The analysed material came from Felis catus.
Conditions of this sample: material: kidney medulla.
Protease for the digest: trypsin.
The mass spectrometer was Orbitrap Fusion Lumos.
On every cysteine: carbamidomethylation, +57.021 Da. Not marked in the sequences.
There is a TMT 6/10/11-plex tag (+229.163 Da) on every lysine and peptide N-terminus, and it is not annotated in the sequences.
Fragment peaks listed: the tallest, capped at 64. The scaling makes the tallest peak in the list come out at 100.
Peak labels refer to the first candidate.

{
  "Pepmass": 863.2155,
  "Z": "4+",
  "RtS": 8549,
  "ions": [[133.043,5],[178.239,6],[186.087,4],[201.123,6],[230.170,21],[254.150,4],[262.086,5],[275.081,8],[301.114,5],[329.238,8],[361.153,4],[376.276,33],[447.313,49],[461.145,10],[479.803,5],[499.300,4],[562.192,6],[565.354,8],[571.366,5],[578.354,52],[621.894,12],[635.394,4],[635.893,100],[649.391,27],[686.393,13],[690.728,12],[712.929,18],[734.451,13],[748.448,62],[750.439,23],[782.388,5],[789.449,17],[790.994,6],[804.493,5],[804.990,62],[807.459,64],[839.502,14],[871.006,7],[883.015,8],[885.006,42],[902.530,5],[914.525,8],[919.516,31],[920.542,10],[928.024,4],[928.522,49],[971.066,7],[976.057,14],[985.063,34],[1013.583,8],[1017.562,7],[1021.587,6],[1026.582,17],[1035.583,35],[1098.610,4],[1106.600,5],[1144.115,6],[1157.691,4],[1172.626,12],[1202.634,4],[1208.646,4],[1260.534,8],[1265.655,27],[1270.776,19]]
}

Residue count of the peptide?
The peptide is 27 residues long.

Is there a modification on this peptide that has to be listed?
None to report.

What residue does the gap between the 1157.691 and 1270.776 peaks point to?
The spacing of 113.085 matches leucine or isoleucine (L/I), whose residue mass is 113.084.

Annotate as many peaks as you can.
mz,ion
376.276,y1
447.313,y2
578.354,y3
649.391,y4
750.439,y5
807.459,y6
920.542,y7
1106.600,y9
329.238,b1
571.366,b3
686.393,b4
1157.691,b6
1270.776,b7
635.893,b7 2+
712.929,b9 2+
748.448,b10 2+
804.990,b11 2+
885.006,b12 2+
928.522,b13 2+
985.063,b14 2+
1144.115,b17 2+
1172.626,b18 2+
1265.655,b20 2+
789.449,y6-H2O
902.530,y7-H2O
1017.562,y8-H2O
1202.634,y11-H2O
919.516,b13-H2O 2+
976.057,b14-H2O 2+
1026.582,b15-H2O 2+
186.087,int. GGA
201.123,int. SL
262.086,int. TC
275.081,int. CGG
301.114,int. GGAD
361.153,int. ICS
133.043,immonium C(cam)
230.170,tag ion

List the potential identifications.
VLEDNKLPGAICSLTCGGADIGTAMAK 99%

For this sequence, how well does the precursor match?
Compared with the calculated m/z (863.2157), the error amounts to -0.2 ppm.

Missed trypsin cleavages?
Cleavage did not occur after K6; the total is 1.

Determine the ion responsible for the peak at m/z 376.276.
The signal at m/z 376.276 is annotated y1: the last residue (K), charge 1+.

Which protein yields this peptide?
aldehyde dehydrogenase (NAD(+)) (ALDH7A1, A0ABI7ZYH5), residues 312 to 338.